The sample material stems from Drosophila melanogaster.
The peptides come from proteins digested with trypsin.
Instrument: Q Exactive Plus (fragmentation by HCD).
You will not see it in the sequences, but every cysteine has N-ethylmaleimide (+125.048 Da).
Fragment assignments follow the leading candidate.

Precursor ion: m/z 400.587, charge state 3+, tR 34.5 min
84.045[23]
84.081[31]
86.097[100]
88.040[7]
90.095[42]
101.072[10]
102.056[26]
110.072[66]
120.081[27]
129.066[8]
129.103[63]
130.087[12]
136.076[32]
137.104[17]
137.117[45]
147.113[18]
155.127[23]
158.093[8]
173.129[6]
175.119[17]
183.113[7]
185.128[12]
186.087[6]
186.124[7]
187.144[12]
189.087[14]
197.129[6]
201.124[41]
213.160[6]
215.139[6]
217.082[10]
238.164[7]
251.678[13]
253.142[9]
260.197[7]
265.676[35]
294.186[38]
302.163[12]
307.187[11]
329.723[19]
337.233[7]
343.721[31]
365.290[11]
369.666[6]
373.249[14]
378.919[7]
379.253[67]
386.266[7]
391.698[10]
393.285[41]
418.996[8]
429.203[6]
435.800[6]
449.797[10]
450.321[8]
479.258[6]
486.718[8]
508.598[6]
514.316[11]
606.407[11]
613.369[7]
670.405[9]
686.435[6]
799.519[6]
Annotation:
* 155.127 = y1 +K[Label:13C(6)15N(2)]
* 302.163 = y2 +M[Oxidation]
* 514.316 = y4 +LV
* 670.405 = y6 +GV
* 393.285 = b3 +R[Label:13C(6)15N(4)]LI
* 265.676 = b4²⁺ +H
* 294.186 = b5²⁺ +G
* 686.435 = b6 +V
* 343.721 = b6²⁺
* 799.519 = b7 +L
* 449.797 = b8²⁺ +V
* 137.117 = y1-H2O
* 238.164 = y2-CH4SO
* 337.233 = y3-CH4SO
* 606.407 = y6-CH4SO
* 365.290 = a3
* 379.253 = parent-CH4SO³⁺
* 86.097 = immonium L/I
* 110.072 = immonium H
Sequence: R[Label:13C(6)15N(4)]LIHGVLVM[Oxidation]K[Label:13C(6)15N(2)] (99%)
Modifications: a heavy SILAC label on R1, oxidation on M9 and a heavy SILAC label on K10
Calculated monoisotopic mass: 1198.7339 Da
Backbone bonds with an ion: 7 of 9
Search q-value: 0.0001
Stretches of unproven order: R1-I3